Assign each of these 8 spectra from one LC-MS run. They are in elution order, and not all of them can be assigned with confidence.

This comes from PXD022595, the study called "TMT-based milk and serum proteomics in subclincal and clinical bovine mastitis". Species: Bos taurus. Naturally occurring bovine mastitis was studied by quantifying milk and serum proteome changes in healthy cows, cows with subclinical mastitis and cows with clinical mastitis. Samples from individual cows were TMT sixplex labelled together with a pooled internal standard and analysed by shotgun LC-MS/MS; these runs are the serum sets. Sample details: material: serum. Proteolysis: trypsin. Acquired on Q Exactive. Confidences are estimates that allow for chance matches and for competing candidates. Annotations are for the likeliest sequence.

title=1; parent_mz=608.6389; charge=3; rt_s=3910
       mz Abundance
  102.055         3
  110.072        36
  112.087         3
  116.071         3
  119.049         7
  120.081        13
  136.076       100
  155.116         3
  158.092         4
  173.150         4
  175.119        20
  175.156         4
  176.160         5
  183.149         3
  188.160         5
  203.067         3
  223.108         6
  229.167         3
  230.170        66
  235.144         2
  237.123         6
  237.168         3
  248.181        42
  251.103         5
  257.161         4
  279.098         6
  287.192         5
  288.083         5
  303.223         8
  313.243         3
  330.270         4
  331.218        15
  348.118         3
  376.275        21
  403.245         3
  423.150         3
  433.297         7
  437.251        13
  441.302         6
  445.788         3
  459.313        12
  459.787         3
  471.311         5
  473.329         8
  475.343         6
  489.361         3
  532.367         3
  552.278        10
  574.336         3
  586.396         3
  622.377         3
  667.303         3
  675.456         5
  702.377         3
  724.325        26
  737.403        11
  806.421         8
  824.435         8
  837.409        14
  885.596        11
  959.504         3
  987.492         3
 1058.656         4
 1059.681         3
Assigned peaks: 175.119 (y1 +R); 437.251 (y3 +YV); 552.278 (y4 +D); 667.303 (y5 +D); 724.325 (y6 +G); 837.409 (y7 +L); 459.313 (b2 +K[+229.1629]T); 622.377 (b3 +Y); 737.403 (b4 +D); 824.435 (b5 +S); 987.492 (b6 +Y); 158.092 (y1-NH3); 257.161 (y2-NH3); 441.302 (b2-H2O); 806.421 (b5-H2O); 330.270 (a1); 959.504 (a6); 203.067 (internal-DS); 223.108 (internal-SY-CO); 251.103 (internal-SY); 279.098 (internal-YD); 288.083 (internal-GDD); 112.087 (immonium R-NH3); 136.076 (immonium Y); 230.170 (tag ion)
Peptide call: K[+229.1629]TYDSYLGDDYVR
Confidence: strong, 95%

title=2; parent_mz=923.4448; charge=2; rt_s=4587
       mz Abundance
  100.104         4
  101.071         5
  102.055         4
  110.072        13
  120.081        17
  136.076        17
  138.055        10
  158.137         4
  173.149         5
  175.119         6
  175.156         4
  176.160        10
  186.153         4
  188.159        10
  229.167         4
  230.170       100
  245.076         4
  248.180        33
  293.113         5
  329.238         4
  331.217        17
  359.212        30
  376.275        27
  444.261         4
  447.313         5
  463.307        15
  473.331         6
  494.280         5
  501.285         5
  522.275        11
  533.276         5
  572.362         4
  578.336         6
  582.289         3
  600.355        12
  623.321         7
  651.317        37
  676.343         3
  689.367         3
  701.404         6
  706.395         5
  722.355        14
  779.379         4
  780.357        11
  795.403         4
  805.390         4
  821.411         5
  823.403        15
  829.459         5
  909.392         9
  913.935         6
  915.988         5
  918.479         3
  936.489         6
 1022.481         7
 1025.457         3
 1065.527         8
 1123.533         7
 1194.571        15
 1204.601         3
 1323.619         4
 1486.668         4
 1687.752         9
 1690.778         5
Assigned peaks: 329.238 (b1 +[+229.1629]-V); 444.261 (b2 +D); 501.285 (b3 +G); 600.355 (b4 +V); 701.404 (b5 +T); 829.459 (b6 +Q); 1204.601 (b10); 572.362 (a4); 101.071 (immonium Q); 120.081 (immonium F); 230.170 (tag ion)
Peptide call: [+229.1629]-VDGVTQSSSNFQNSF
Confidence: moderate, 80%

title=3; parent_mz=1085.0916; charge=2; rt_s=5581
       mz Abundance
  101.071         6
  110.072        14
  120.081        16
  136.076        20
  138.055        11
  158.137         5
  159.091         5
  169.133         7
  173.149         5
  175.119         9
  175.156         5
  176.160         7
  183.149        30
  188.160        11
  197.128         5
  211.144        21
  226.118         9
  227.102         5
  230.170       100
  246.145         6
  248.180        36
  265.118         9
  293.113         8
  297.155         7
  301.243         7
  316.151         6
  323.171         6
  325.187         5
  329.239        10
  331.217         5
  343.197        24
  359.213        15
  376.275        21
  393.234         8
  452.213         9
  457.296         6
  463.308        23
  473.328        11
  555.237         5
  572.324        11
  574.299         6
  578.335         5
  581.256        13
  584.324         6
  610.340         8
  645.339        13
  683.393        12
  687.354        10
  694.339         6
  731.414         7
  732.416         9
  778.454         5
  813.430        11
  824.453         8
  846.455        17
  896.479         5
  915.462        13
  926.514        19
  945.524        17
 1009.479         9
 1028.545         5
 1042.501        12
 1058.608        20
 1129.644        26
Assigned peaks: 376.275 (y1 +K[+229.1629]); 463.308 (y2 +S); 578.335 (y3 +D); 778.454 (y5 +TV); 329.239 (b1 +[+229.1629]-V); 457.296 (b2 +Q); 572.324 (b3 +N[+0.9840]); 687.354 (b4 +D); 915.462 (b6 +ID); 1028.545 (b7 +I); 301.243 (a1); 101.071 (immonium Q); 136.076 (immonium Y); 230.170 (tag ion)
Peptide call: [+229.1629]-VQN[+0.9840]DIDIYSLTVDSK[+229.1629]
Confidence: very strong, 98%

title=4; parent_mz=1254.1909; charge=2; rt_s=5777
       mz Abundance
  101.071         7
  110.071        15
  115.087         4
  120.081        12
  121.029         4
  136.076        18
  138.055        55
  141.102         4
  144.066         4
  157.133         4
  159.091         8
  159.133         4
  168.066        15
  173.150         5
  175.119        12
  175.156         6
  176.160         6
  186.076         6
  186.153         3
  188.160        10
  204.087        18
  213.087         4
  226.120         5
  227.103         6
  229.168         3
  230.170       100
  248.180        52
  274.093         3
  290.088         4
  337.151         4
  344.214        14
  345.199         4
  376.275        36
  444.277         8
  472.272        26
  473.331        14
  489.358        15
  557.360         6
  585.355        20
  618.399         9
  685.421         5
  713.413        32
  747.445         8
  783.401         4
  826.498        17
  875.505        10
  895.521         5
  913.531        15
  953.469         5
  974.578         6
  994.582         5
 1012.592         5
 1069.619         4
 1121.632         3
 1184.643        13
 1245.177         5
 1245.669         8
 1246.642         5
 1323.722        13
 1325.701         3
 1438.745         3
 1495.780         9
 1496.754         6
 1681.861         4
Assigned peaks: 376.275 (y1 +K[+229.1629]); 489.358 (y2 +L); 618.399 (y3 +E); 747.445 (y4 +E); 875.505 (y5 +Q); 974.578 (y6 +V); 1121.632 (y7 +F); 1323.722 (y9 +AM); 1438.745 (y10 +N[+0.9840]); 1495.780 (y11 +G); 1681.861 (y13 +SV); 344.214 (b1 +[+229.1629]-N); 472.272 (b2 +Q); 585.355 (b3 +L); 713.413 (b4 +Q); 826.498 (b5 +L); 913.531 (b6 +S); 1012.592 (b7 +V); 1069.619 (b8 +G); 1184.643 (b9 +N[+0.9840]); 895.521 (b6-H2O); 994.582 (b7-H2O); 444.277 (a2); 557.360 (a3); 685.421 (a4); 1245.177 (precursor-H2O²⁺); 1245.669 (precursor-NH3²⁺); 101.071 (immonium Q); 120.081 (immonium F); 230.170 (tag ion)
Peptide call: [+229.1629]-NQLQLSVGN[+0.9840]AMFVQEELK[+229.1629]
Confidence: strong, 90%

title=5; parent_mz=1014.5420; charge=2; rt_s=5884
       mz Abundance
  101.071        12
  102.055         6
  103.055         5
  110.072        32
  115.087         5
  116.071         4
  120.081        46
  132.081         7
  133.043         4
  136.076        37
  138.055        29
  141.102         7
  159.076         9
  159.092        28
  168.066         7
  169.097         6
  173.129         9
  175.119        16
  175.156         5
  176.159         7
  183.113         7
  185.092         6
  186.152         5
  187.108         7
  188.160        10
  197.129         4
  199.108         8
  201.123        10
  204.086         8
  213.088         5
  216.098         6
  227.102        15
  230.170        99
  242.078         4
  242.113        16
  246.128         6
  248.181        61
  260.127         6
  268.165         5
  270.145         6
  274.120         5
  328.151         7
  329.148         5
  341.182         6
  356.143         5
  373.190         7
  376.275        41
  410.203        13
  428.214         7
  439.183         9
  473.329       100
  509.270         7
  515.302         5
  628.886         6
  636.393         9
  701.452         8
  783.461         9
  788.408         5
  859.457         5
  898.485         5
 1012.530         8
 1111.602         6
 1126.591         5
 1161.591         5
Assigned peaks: 376.275 (y1 +K[+229.1629]); 473.329 (y2 +P); 636.393 (y3 +Y); 783.461 (y4 +F); 898.485 (y5 +D); 1012.530 (y6 +N); 1111.602 (y7 +V); 159.076 (b2 +TG); 260.127 (b3 +T); 242.113 (b3-H2O); 341.182 (b4-H2O); 428.214 (b5-H2O); 329.148 (internal-VND); 373.190 (internal-VC[+57.0215]L); 120.081 (immonium F); 133.043 (immonium C(cam)); 136.076 (immonium Y); 230.170 (tag ion)
Peptide call: TGTVSVVC[+57.0215]LVNDFYPK[+229.1629]
Confidence: very strong, 99%

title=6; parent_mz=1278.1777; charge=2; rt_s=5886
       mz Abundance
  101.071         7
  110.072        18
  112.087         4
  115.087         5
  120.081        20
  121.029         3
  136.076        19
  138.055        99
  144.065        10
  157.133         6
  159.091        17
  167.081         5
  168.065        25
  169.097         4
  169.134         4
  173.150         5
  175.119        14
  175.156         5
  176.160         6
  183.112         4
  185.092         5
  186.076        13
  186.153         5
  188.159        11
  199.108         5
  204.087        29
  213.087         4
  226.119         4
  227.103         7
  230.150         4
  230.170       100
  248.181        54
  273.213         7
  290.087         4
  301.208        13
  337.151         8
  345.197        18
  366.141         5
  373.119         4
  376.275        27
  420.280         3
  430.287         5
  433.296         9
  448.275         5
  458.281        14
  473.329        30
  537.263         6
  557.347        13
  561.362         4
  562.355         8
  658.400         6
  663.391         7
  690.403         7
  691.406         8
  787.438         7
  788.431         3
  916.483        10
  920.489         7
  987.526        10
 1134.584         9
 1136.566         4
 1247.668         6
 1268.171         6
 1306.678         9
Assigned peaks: 376.275 (y1 +K[+229.1629]); 433.296 (y2 +G); 663.391 (y4 +TE); 920.489 (y6 +QE); 1136.566 (y8 +TD); 1306.678 (y10 +GI); 345.197 (b1 +[+229.1629]-D); 458.281 (b2 +L); 557.347 (b3 +V); 658.400 (b4 +T); 787.438 (b5 +E); 916.483 (b6 +E); 987.526 (b7 +A); 1134.584 (b8 +F); 1247.668 (b9 +L); 430.287 (a2); 1268.171 (precursor-H2O²⁺); 101.071 (immonium Q); 120.081 (immonium F); 230.170 (tag ion)
Peptide call: [+229.1629]-DLVTEEAFLGITDQETEGK[+229.1629] via the M+2 peak
Confidence: very strong, 99%

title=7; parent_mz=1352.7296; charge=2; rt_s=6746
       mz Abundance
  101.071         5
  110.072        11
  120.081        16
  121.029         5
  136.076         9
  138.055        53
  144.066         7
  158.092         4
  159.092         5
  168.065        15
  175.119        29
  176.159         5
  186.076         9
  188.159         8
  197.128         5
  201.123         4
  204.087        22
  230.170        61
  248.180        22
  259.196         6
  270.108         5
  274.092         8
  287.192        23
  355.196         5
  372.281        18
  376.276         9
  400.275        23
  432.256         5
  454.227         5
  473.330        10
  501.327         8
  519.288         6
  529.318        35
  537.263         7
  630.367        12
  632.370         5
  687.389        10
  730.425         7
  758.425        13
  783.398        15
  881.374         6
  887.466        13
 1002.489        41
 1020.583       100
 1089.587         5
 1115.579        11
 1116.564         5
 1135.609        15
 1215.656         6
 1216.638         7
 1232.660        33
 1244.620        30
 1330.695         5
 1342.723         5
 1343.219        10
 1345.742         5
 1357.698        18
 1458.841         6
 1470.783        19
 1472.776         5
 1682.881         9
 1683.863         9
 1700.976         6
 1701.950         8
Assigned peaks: 175.119 (y1 +R); 432.256 (y4 +SGL); 519.288 (y5 +S); 632.370 (y6 +I); 1020.583 (y10); 1135.609 (y11 +N[+0.9840]); 1232.660 (y12 +P); 1345.742 (y13 +L); 1458.841 (y14 +I); 287.192 (b1 +[+229.1629]-G); 400.275 (b2 +I); 529.318 (b3 +E); 630.367 (b4 +T); 687.389 (b5 +G); 758.425 (b6 +A); 887.466 (b7 +E); 1002.489 (b8 +D); 1115.579 (b9 +L); 1244.620 (b10 +E); 1357.698 (b11 +I); 1470.783 (b12 +L); 1682.881 (b14 +PN[+0.9840]); 158.092 (y1-NH3); 259.196 (a1); 372.281 (a2); 501.327 (a3); 730.425 (a6); 1342.723 (precursor-H2O²⁺); 1343.219 (precursor-NH3²⁺); 201.123 (internal-IS); 270.108 (internal-PN[+0.9840]G); 454.227 (internal-PN[+0.9840]GLA); 120.081 (immonium F); 230.170 (tag ion)
Peptide call: [+229.1629]-GIETGAEDLEILPN[+0.9840]GLAFISSGLR via the M+2 peak
Confidence: strong, 90%

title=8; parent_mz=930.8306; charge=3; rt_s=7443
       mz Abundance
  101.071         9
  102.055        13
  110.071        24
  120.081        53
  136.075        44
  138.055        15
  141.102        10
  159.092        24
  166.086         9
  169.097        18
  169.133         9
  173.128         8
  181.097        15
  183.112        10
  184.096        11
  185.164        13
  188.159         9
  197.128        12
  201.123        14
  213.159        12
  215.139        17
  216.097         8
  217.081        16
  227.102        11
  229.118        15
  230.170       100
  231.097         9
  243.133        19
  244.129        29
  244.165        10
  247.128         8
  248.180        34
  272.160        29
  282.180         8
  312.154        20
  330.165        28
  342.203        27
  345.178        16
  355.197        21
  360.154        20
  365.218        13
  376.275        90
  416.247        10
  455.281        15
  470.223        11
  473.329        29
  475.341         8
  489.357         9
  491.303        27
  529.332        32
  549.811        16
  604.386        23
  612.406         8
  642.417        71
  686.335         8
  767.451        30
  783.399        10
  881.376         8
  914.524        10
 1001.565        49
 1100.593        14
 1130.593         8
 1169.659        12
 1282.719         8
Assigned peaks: 376.275 (y1 +K[+229.1629]); 491.303 (y2 +D); 604.386 (y3 +L); 767.451 (y4 +Y); 914.524 (y5 +F); 1130.593 (y7 +DT); 416.247 (b1 +[+229.1629]-W); 529.332 (b2 +L); 642.417 (b3 +I); 1001.565 (b6 +PFD); 1169.659 (b8 +PA); 282.180 (internal-PAL); 360.154 (internal-PFD); 102.055 (immonium E); 120.081 (immonium F); 136.075 (immonium Y); 159.092 (immonium W); 230.170 (tag ion)
Peptide call: [+229.1629]-WLIPFDPALTEM[+15.9949]DTFYLDK[+229.1629] via the M+1 peak
Confidence: strong, 90%